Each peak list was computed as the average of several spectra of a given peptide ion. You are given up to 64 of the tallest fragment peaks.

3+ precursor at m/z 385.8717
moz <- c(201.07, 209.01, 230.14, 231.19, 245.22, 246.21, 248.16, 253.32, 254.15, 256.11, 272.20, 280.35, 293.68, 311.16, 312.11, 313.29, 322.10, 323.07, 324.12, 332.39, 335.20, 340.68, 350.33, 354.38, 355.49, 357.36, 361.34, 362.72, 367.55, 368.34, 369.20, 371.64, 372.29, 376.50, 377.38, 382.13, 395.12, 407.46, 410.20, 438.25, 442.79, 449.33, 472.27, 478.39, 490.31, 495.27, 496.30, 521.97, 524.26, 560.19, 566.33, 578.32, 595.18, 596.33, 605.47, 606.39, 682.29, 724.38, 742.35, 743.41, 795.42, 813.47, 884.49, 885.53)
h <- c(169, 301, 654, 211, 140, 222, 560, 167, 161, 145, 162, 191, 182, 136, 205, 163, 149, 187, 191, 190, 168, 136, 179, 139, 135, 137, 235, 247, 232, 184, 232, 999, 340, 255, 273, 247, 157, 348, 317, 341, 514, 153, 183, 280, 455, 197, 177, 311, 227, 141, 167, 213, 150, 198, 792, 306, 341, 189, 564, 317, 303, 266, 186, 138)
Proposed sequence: ISAAAHN(deam)ELTK (prob. 0.99)
Mods: deamidation on N7
Theoretical neutral mass: 1154.5932 Da
Matched intensity: 40%
Taxon: Escherichia coli
Order taken from the database: T10-K11
Matched peaks:
m/z 248.16: y2
m/z 272.20: b3
m/z 361.34: y3
m/z 371.64: y6^2
m/z 407.46: y7^2
m/z 442.79: y8^2
m/z 478.39: y9^2
m/z 490.31: y4
m/z 521.97: y10^2
m/z 605.47: y5
m/z 606.39: y5 M+1
m/z 742.35: y6
m/z 743.41: y6 M+1
m/z 795.42: b8
m/z 813.47: y7
m/z 884.49: y8

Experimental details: The sample comes from Escherichia coli. Fragmented using HCD. Fragment m/z values are accurate only to about 0.5.